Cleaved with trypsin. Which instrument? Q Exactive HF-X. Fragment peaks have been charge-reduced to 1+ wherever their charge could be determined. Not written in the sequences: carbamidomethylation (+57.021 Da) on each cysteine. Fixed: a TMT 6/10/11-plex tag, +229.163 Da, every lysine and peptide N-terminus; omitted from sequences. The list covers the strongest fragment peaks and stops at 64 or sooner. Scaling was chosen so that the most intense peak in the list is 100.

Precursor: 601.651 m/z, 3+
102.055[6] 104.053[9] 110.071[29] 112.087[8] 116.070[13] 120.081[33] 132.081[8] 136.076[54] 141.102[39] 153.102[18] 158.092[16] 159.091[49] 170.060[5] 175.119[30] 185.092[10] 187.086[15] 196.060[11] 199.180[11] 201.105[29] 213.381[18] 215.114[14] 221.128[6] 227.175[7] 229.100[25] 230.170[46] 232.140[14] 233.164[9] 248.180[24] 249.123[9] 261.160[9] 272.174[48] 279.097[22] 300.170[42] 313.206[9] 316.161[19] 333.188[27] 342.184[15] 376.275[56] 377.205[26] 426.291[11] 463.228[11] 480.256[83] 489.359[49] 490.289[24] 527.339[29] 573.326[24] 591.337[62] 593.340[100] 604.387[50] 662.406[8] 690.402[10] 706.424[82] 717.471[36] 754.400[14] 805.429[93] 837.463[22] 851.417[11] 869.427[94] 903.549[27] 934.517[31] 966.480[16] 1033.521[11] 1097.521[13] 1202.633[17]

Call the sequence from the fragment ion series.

The precursor appears at m/z 601.651 with charge 3+; its neutral mass is 1801.931 Da.

y series | from C-terminus | start H2O + H+ (19.018):
y1 175.119: +156.101 = R
y2 232.140: +57.021 = G
y3 333.188: +101.048 = T
y4 480.256: +147.068 = F
y5 593.340: +113.084 = L/I
y6 706.424: +113.084 = L/I
y7 837.463: +131.039 = M
y8 934.517: +97.054 = P
Interval from the last y ion to the full peptide (MH+): 868.42 = an open gap

The b-ion series, read from the N-terminus, with a start of 1.007 (one proton):
b1 377.205: +376.198 = M(+15.99) with the terminal +229.16
b2 490.289: +113.084 = L/I
b3 591.337: +101.048 = T
b4 754.400: +163.063 = Y
b5 869.427: +115.027 = D
b6 966.480: +97.053 = P
b7 1097.521: +131.041 = M

So the match is M(ox)LTYDPMLLFTGR, and its mass works out to 1801.931 Da. The ladders do not distinguish L from I.

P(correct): 0.99
Interpreted peaks:
m/z 104.05: imm(M)
m/z 112.09: imm(R-NH3)
m/z 120.08: imm(F)
m/z 136.08: imm(Y)
m/z 158.09: y1-NH3
m/z 175.12: y1
m/z 199.18: internal LL-CO
m/z 201.11: internal PM-CO
m/z 215.11: y2-NH3
m/z 221.13: internal FT-CO
m/z 227.18: internal LL
m/z 229.10: internal PM
m/z 230.17: whole tag
m/z 232.14: y2
m/z 233.16: internal LF-CO
m/z 249.12: internal FT
m/z 261.16: internal LF
m/z 279.10: internal YD
m/z 316.16: y3-NH3
m/z 333.19: y3
m/z 342.18: internal PML
m/z 377.21: b1
m/z 426.29: b2-CH4SO
m/z 463.23: y4-NH3
m/z 480.26: y4
m/z 490.29: b2
m/z 527.34: b3-CH4SO
m/z 573.33: b3-H2O
m/z 591.34: b3
m/z 593.34: y5
m/z 690.40: b4-CH4SO
m/z 706.42: y6
m/z 754.40: b4
m/z 805.43: b5-CH4SO
m/z 837.46: y7
m/z 851.42: b5-H2O
m/z 869.43: b5
m/z 934.52: y8
m/z 966.48: b6
m/z 1033.52: b7-CH4SO
m/z 1097.52: b7